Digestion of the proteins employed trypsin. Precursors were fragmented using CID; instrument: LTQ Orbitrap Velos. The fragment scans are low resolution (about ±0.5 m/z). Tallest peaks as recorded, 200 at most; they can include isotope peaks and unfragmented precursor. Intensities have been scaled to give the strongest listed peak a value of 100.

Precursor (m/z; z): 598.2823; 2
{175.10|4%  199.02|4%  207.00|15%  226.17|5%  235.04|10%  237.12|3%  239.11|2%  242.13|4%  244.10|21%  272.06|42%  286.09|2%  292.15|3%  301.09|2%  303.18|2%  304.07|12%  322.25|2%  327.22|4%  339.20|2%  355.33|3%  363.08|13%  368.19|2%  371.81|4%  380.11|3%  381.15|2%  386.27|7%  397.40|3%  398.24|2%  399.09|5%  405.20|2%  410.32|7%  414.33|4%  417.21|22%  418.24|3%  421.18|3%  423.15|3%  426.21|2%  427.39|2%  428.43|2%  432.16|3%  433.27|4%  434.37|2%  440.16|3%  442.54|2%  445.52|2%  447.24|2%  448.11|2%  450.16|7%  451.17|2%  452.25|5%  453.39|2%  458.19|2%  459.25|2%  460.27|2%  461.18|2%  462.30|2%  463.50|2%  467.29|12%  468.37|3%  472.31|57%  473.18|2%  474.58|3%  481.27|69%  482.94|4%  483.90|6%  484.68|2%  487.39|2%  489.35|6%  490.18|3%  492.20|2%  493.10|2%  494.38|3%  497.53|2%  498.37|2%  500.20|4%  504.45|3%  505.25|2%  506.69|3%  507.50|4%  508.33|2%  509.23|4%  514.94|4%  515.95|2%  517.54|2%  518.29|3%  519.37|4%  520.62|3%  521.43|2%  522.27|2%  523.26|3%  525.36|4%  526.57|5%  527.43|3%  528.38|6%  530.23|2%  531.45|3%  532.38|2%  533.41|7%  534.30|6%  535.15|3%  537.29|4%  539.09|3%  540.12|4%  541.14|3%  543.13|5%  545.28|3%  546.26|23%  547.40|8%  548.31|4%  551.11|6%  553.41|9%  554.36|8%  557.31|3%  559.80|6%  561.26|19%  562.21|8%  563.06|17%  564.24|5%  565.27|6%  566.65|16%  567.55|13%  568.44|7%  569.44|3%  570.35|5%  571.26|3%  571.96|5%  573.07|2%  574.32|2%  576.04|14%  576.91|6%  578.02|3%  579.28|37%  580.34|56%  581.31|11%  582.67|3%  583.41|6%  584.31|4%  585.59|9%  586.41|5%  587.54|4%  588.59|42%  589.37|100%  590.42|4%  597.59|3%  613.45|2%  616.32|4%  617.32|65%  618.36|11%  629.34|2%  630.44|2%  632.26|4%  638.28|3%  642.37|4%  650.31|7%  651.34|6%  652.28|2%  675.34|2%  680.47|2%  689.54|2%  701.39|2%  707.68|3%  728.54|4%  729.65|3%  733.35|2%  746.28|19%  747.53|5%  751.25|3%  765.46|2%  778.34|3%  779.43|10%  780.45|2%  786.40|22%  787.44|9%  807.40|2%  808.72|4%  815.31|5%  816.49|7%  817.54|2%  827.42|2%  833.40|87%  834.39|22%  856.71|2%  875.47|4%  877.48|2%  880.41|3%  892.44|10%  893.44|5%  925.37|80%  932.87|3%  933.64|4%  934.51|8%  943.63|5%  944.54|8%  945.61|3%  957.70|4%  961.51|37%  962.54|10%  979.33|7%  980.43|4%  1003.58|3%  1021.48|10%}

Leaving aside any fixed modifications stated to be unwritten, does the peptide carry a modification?
Modifications to report: none.

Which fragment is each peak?
  175.10 y1 +R
  304.07 y2 +E
  417.21 y3 +L
  546.26 y4 +E
  617.32 y5 +A
  746.28 y6 +E
  833.40 y7 +S
  961.51 y8 +Q
  481.27 y8^2
  563.06 y9^2 +Y
  235.04 b2 +AY
  363.08 b3 +Q
  450.16 b4 +S
  579.28 b5 +E
  650.31 b6 +A
  779.43 b7 +E
  892.44 b8 +L
  1021.48 b9 +E
  432.16 b4-18
  561.26 b5-18
  207.00 a2
  589.37 precursor-18^2
  418.24 y3 M+1
  451.17 b4 M+1
  547.40 y4 M+1
  618.36 y5 M+1
  780.45 b7 M+1
  834.39 y7 M+1
  893.44 b8 M+1
  962.54 y8 M+1

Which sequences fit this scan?
AYQSEAELER
Reliability: confident, 99%